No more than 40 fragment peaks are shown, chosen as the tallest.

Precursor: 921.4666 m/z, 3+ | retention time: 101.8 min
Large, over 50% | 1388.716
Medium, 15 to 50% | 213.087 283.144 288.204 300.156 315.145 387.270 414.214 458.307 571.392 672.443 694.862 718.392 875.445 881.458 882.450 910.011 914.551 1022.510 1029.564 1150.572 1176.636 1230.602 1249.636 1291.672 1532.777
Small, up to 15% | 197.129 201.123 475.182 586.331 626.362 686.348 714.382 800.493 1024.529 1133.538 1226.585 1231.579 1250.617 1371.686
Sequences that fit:
1. WQVLVDSITGMGSPDFDNQTLAVLR (very strong)
Modified residues: none; Calculated monoisotopic mass: 2761.3745 Da; Error: +1.2 ppm; Share of listed intensity explained: 67%; Bond coverage: 15 of 24; From protein: Microspherule protein 1 (Mcrs1, Q99L90); Precursor neutral mass: 2761.378 Da; Stretches of unproven order: W1-Q2, L4-V5, D6-M11, G12-S13, L24-R25
Annotation: 288.204 y2, 387.270 y3, 458.307 y4, 571.392 y5, 672.443 y6, 800.493 y7, 914.551 y8, 1029.564 y9, 1176.636 y10, 1291.672 y11, 1388.716 y12, 694.862 y12(2+), 1532.777 y14, 315.145 b2, 414.214 b3, 626.362 b5, 1230.602 b11, 1371.686 y12-NH3, 686.348 y12-NH3(2+), 1024.529 b9-H2O, 201.123 SI internal, 213.087 PD internal, 475.182 PDFD internal

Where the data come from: This one is from Mus musculus. The sample: material: nuclear extract; extract: GFP-trap immunoprecipitate. The proteins underwent trypsin digestion. Instrument: Q Exactive HF-X, HCD.